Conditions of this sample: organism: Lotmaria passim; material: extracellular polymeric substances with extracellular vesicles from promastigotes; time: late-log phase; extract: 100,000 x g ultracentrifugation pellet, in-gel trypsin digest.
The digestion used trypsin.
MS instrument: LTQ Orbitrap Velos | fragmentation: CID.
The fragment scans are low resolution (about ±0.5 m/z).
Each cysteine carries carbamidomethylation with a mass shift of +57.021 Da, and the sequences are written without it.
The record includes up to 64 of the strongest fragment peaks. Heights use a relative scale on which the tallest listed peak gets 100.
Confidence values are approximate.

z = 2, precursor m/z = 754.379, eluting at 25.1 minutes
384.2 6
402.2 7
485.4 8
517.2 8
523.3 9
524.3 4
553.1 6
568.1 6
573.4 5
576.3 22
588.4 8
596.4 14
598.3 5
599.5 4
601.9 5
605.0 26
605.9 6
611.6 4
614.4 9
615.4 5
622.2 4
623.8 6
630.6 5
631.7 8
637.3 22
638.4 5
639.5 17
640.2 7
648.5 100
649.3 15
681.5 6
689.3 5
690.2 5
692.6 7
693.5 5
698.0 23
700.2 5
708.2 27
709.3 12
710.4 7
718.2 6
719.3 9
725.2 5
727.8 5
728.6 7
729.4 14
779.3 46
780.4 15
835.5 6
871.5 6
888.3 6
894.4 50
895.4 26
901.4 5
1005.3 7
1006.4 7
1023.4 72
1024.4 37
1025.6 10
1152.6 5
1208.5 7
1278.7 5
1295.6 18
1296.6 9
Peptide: LVSGKEDAANNYAR (confidence 99%)
Chemical formula: C63H102N20O23 | Precursor neutral mass: 1506.743 Da | Specificity: one end was not made by the enzyme | Order not shown by the fragments: N11-R14
Explained peaks: 485.4 b5, 523.3 y4, 576.3 y10(2+), 596.4 b6-H2O, 605.0 y11(2+), 614.4 b6, 637.3 y5, 638.4 y5+i, 639.5 y12-H2O(2+), 648.5 y12(2+), 690.2 y6-H2O, 698.0 y13(2+), 708.2 y6, 709.3 y6+i, 729.4 b7, 779.3 y7, 780.4 y7+i, 871.5 b9, 894.4 y8, 895.4 y8+i, 1023.4 y9, 1024.4 y9+i, 1208.5 y11, 1295.6 y12, 1296.6 y12+i